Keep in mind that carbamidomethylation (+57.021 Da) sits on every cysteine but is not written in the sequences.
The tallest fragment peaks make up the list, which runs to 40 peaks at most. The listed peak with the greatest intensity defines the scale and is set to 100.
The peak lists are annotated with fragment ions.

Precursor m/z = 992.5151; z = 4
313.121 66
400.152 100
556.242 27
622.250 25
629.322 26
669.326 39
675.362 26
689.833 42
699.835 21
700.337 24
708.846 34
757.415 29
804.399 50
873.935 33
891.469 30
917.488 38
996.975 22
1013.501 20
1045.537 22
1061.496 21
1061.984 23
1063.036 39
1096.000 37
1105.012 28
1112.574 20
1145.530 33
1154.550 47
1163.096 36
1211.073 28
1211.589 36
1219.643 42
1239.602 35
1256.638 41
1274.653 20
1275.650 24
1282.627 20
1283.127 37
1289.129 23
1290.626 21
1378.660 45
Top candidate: no peptide assigned

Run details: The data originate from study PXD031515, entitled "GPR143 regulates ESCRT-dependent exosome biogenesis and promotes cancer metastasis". The sample derives from Homo sapiens. Instrument of acquisition: Q Exactive.